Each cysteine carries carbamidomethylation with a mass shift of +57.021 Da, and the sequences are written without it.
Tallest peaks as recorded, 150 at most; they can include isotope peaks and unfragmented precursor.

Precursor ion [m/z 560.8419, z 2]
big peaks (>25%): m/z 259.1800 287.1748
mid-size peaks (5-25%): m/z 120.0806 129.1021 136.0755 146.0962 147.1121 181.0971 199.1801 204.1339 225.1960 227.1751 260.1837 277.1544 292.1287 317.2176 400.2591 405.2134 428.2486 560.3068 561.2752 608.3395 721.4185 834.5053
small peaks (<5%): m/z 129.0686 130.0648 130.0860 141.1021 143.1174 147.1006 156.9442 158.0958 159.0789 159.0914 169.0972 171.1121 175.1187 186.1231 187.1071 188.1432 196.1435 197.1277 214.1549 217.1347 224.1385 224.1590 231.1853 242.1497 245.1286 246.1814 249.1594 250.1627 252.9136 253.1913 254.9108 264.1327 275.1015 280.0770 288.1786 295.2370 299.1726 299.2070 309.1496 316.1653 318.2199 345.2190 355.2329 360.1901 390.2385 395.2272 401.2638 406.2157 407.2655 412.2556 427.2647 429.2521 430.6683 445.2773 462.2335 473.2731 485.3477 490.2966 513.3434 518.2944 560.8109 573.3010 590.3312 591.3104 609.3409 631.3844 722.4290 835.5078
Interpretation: [Delta:H(2)C(2)]-FLLLYQLGK
Match confidence: very likely
PTMs: an acetaldehyde adduct on the N-terminus
Calculated mass: 1119.6692 Da
Share of listed intensity explained: 83%
Bonds covered: 7 of 8
Source protein: VWFA domain-containing protein (TDE_2694, Q73J82)
Taxon: Treponema denticola
Residues whose order the peaks leave open: F1-L2
What each peak is:
imm. F 120.0806
y(1)-H2O 129.1021
y(1)-NH3 130.0860
imm. Y 136.0755
LG-CO internal 143.1174
a(1) 146.0962
a(1) M+1 147.1006
y(1) 147.1121
LG internal 171.1121
y(2)-H2O 186.1231
y(2)-NH3 187.1071
LL-CO internal 199.1801
y(2) 204.1339
QL-CO internal 214.1549
LL internal 227.1751
QL internal 242.1497
LY-CO internal 249.1594
LY-CO internal M+1 250.1627
a(2) 259.1800
a(2) M+1 260.1837
YQ-CO internal 264.1327
LY internal 277.1544
b(2) 287.1748
b(2) M+1 288.1786
YQ internal 292.1287
QLG internal 299.1726
y(3)-H2O 299.2070
y(3) 317.2176
y(3) M+1 318.2199
LLY internal 390.2385
b(3) 400.2591
b(3) M+1 401.2638
LYQ internal 405.2134
LYQ internal M+1 406.2157
y(4)-H2O 427.2647
y(4)-NH3 428.2486
y(4)-NH3 M+1 429.2521
y(4) 445.2773
YQLG internal 462.2335
a(4) 485.3477
b(4) 513.3434
LLYQ internal 518.2944
y(5)-NH3 591.3104
y(5) 608.3395
y(5) M+1 609.3409
y(6) 721.4185
y(7) 834.5053
y(7) M+1 835.5078

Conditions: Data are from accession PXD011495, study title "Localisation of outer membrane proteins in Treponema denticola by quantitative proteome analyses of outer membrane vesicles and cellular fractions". Derived from Treponema denticola ATCC 35405. The sample: strain: ATCC 35405. Enzyme: trypsin. Instrument for these spectra: Q Exactive.